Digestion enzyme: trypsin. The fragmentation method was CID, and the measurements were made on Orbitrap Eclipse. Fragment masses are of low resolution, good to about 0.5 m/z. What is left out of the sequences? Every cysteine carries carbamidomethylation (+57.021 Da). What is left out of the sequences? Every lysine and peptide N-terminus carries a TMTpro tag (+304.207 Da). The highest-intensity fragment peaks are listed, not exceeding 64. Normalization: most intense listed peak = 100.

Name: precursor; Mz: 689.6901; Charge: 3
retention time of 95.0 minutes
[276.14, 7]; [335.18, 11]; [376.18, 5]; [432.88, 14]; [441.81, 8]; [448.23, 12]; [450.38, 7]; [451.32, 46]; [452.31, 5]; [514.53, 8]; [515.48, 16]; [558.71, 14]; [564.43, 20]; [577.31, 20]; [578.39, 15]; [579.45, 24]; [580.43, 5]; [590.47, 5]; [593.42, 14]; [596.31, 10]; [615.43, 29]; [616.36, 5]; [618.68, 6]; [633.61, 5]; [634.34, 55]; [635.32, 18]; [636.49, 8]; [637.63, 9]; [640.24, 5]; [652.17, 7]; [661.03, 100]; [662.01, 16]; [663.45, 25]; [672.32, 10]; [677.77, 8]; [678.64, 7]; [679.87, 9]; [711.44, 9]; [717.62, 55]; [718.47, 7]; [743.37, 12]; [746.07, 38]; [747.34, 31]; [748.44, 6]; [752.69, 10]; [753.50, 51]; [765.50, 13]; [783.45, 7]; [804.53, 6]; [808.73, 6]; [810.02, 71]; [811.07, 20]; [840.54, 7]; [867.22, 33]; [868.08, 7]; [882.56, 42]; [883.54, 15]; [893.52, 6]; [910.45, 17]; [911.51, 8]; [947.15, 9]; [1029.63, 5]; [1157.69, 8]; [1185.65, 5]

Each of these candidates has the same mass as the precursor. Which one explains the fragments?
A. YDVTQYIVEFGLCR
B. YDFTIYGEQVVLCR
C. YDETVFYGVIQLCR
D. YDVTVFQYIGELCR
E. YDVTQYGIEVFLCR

Choose D, YDVTVFQYIGELCR. Matched b and y ions stand at 7 for A, 5 for B, 5 for C, 13 for D and 6 for E.

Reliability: almost certain, 99%
Ion assignments:
661.03	b8²⁺
634.34	y5
717.62	b9²⁺
882.56	b5
746.07	b10²⁺
867.22	b12²⁺
747.34	y6
579.45	b7²⁺
577.31	y4
635.32	y5 isotope
910.45	y7
515.48	b6²⁺
883.54	b5 isotope
593.42	y9²⁺
765.50	b4-H2O
743.37	y12²⁺
448.23	y3
335.18	y2
947.15	b13²⁺
1157.69	b7
911.51	y7 isotope
783.45	b4
748.44	y6 isotope
893.52	y7-NH3
1029.63	b6
1185.65	y9